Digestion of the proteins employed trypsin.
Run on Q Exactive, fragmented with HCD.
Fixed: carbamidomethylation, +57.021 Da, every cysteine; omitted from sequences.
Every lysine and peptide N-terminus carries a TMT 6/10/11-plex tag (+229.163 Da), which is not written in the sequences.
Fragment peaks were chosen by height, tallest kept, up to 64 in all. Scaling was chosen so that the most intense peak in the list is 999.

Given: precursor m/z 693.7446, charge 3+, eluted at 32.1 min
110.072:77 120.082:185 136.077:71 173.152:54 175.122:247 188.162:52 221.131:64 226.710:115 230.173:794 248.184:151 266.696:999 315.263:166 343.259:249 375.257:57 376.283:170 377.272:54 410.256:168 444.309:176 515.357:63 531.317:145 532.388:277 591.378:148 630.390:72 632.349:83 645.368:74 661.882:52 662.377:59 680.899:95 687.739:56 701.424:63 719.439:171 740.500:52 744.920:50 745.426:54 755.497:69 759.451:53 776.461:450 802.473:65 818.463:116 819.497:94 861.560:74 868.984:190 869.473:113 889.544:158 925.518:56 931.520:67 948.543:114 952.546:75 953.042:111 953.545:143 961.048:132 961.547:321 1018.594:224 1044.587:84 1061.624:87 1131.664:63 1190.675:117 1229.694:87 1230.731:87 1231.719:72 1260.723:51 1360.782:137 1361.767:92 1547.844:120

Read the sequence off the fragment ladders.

Precursor m/z = 693.7446, charge = 3+, neutral mass = 2078.212 Da.

Take water plus a proton (19.018) as the start and read the y series from the C-terminus:
y1 175.122: +156.104 = R
y2 532.388: +357.266 = K(+229.16)
y ion 819.497: +287.109 = tentatively T + W, order unknown
y ion 948.543: +129.046 = E
y ion 1061.624: +113.081 = L/I
y ion 1190.675: +129.051 = E
y ion 1360.782: +170.107 = tentatively A + V, or G + L/I, order unknown
Delta (MH+ - last y): 718.44 = a gap, not read here

Starting from a proton (1.007), the b series reads from the N-terminus:
b1 343.259: +342.252 = L/I with the terminal +229.16
b2 444.309: +101.050 = T
b3 591.378: +147.069 = F
b4 719.439: +128.061 = Q
b5 776.461: +57.022 = G
b6 889.544: +113.083 = L/I
b7 1018.594: +129.050 = E
b8 1131.664: +113.070 = L/I
b9 1260.723: +129.059 = E
b10 1361.767: +101.044 = T
b ion 1547.844: +186.077 = tentatively W, or A + D, or E + G, order unknown
MH+ less water exceeds the last b ion by 513.36, corresponding to tentatively K(+229.16) + R, order unknown

Result: LTFQGLELET<gap 186.077>KR, incomplete where a mass is shown. L stands for leucine or isoleucine, which have the same mass.

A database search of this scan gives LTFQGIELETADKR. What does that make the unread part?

186.077: AD, 186.064 by calculation
Peptide mass: 2078.178 Da (calculated).

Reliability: 99%
Peaks accounted for:
ion	m/z
y1	175.122
y2	532.388
y2^2	266.696
y5	819.497
y5^2	410.256
y6	948.543
y7	1061.624
y7^2	531.317
y8	1190.675
y10	1360.782
y10^2	680.899
y11^2	744.920
y12^2	818.463
y13^2	868.984
b1	343.259
b2	444.309
b3	591.378
b4	719.439
b5	776.461
b6	889.544
b7	1018.594
b8	1131.664
b9	1260.723
b10	1361.767
b12	1547.844
b13^2	953.042
y2-NH3	515.357
y3-NH3	630.390
y5-NH3	802.473
y6-NH3	931.520
y7-NH3	1044.587
b4-H2O	701.424
a1	315.263
a6	861.560
precursor-H2O^3	687.739
immonium F	120.082
whole tag	230.173
y11^2 isotope	745.426
y13^2 isotope	869.473
b13^2 isotope	953.545